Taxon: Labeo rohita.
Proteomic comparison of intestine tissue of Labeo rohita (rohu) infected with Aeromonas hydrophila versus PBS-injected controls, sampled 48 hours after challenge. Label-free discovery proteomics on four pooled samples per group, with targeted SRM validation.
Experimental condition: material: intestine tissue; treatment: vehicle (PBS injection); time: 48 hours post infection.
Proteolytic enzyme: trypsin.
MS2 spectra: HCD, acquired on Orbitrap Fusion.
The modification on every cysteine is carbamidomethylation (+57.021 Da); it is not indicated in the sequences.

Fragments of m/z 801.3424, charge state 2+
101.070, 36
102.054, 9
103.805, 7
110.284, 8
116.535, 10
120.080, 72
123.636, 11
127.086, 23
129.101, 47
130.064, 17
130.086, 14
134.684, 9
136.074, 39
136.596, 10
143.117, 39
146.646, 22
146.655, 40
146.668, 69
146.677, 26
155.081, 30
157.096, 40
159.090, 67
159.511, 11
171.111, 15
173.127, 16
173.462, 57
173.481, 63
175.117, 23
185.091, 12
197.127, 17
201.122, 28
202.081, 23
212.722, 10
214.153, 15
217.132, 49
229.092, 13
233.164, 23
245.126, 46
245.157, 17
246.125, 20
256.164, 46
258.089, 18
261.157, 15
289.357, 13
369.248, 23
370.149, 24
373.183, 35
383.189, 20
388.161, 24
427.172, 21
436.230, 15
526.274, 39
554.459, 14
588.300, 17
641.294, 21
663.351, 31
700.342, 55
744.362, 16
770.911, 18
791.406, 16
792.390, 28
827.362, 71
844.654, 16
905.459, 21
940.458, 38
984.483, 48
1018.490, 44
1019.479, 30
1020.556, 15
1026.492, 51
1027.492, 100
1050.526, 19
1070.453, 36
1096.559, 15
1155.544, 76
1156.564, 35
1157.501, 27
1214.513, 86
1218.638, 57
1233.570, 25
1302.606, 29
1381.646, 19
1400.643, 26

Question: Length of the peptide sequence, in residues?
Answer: Peptide length = 14 residues.

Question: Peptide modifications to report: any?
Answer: Yes. To report: deamidation on N10.

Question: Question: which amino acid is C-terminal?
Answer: R = arginine.

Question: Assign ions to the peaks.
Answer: {"102.05": "immonium E", "120.08": "immonium F", "159.09": "immonium W", "175.12": "y1", "202.08": "b2", "370.15": "b3-H2O", "388.16": "b3", "427.17": "b4-H2O", "526.27": "y4", "641.29": "y5", "827.36": "y7", "1070.45": "y9", "1157.50": "y10", "1214.51": "y11"}

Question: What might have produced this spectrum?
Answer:
#1 NSWGSGWGEN[Deamidated]GFFR: secure, 99%

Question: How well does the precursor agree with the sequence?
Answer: The calculated m/z equals 801.3420; accordingly, the error equals +0.5 ppm.